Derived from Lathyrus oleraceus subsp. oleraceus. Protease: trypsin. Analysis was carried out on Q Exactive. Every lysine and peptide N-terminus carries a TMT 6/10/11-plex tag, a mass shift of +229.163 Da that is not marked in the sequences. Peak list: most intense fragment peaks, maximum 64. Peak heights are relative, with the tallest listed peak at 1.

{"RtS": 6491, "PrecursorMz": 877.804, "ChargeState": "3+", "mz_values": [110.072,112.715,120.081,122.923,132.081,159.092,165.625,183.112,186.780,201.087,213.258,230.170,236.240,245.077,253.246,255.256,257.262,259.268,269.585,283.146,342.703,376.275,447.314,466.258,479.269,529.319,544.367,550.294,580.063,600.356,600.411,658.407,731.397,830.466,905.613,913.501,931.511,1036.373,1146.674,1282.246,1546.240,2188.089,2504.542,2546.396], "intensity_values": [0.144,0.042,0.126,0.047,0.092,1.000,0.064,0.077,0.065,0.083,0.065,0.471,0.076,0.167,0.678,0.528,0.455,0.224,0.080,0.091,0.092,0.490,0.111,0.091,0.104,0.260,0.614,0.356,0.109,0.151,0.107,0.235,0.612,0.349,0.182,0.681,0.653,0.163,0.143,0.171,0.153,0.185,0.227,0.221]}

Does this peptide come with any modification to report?
No, nothing to report.

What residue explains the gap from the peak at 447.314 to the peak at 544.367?
Gap of 97.053 observed, consistent with residue mass 97.053 for proline (P).

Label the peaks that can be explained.
W immonium = 159.09 | int(EA) = 201.09 | tag ion = 230.17 | int(DE) = 245.08 | y1 = 376.28 | y2 = 447.31 | b3 = 529.32 | y3 = 544.37 | b4 = 600.36 | y4 = 658.41 | b5 = 731.40 | b6 = 830.47 | b7-H2O = 913.50 | b7 = 931.51

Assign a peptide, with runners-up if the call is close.
LADAMVTWIEAWDELNPAK - 99%

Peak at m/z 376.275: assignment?
The ion at m/z 376.275 is y1, corresponding to the last residue (K), charge 1+.

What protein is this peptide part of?
UDP-arabinopyranose mutase (KIW84_011670, A0A9D5BFI9, Pisum sativum), residues 327 to 345.